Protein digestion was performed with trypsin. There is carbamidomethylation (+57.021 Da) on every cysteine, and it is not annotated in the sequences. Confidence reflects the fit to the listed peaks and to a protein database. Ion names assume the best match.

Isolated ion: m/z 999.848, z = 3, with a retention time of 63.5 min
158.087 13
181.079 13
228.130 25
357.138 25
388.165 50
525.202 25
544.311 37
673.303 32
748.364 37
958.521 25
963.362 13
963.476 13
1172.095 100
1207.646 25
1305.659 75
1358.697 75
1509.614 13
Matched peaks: [(544.311, "y4"), (958.521, "y8"), (1358.697, "y12"), (748.364, "y13++ +H"), (1172.095, "y20++"), (1207.646, "y21++ +A"), (1305.659, "y23++ +PV"), (228.130, "b2 +LN"), (388.165, "b3 +C"), (158.087, "y1-NH3")]
Assignment: LNCPVAPTLFLEFHGSQQTLAEQLQR
ID confidence: very likely, 90%
Calculated monoisotopic mass: 2996.5178 Da
Explained intensity: 78%
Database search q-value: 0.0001
Neutral mass: 2996.522 Da